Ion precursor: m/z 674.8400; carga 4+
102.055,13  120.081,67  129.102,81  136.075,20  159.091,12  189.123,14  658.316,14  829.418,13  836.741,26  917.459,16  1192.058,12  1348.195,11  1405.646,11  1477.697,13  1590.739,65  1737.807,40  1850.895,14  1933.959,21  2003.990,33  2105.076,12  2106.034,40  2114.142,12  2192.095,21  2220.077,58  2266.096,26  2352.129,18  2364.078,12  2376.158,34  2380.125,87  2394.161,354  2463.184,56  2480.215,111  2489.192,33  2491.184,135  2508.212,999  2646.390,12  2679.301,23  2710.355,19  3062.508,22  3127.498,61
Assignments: 189.123 is y2, 1405.646 is b12, 1590.739 is b14, 1737.807 is b15, 1850.895 is b16, 2394.161 is b21, 2508.212 is b22, 836.741 is b22 3+, 829.418 is y8-NH3, 2003.990 is y18-NH3, 2376.158 is b21-H2O, 2491.184 is b22-NH3, 2480.215 is a22, 120.081 is imm F
Proposed peptide: KC[+57.0215]NTATC[+57.0215]ATQRLANFLVRSSNNLG
Probability: 90%
Formula: C110H186N38O37S2; Mass error: +1.0 ppm; Share of listed intensity explained: 73%; From protein: Islet amyloid polypeptide (Iapp, P12968); Position in protein: 38-61; Neutral mass: 2695.331 Da

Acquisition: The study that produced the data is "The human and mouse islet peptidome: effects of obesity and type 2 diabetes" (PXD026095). Organisms in this study: Homo sapiens and Mus musculus. The spectra come from peptides that were not subjected to protease digestion. Run on Q Exactive.